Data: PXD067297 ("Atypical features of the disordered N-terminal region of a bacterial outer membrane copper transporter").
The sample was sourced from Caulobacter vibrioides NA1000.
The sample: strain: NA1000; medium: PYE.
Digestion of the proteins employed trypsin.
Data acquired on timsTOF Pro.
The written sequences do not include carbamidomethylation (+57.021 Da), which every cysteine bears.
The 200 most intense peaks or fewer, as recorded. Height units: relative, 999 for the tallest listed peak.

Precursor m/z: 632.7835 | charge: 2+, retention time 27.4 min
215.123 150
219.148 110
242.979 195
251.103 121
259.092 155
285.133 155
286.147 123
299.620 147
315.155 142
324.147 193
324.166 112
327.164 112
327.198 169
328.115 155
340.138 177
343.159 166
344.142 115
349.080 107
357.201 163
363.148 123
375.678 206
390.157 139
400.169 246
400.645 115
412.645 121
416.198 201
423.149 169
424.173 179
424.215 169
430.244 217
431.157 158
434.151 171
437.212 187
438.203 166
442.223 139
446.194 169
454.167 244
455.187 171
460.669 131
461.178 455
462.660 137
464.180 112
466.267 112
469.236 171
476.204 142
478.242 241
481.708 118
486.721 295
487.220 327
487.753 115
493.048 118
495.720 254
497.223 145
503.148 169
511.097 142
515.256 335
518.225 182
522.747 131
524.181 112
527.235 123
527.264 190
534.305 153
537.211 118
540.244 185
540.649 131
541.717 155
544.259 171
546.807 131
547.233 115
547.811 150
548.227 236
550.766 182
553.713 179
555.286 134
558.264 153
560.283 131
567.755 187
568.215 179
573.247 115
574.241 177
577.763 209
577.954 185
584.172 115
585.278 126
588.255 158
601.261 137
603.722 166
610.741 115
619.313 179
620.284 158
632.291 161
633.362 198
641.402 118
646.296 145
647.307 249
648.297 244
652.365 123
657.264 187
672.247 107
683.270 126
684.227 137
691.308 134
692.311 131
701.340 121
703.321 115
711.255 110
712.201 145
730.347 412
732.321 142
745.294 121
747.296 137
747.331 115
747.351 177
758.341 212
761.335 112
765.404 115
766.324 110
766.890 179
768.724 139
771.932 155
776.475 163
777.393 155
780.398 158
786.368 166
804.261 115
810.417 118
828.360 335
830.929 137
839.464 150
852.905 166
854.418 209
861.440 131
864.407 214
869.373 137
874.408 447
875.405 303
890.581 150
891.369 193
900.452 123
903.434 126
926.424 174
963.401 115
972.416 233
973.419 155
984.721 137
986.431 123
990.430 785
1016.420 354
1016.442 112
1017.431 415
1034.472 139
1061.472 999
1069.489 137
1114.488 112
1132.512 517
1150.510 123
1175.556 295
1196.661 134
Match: VFGPGGMTQDAAN
Reliability: 0.99
PTMs: none
Molecular formula: C53H81N15O19S
Calculated mass: 1263.5554 Da
Matched intensity: 14%
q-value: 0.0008
Species: Caulobacter vibrioides
Precursor neutral mass: 1263.552 Da
Cleavage: one end was not made by the enzyme
Peak assignments: a2 at 219.148, y4 at 390.157, b6 at 515.256, y5 at 518.225, y6-H2O at 601.261, b7 at 646.296, b8 at 747.351, b10-H2O at 972.416, b10-H2O 13C at 973.419, b10 at 990.430, b11 at 1061.472, b12-H2O at 1114.488, b12 at 1132.512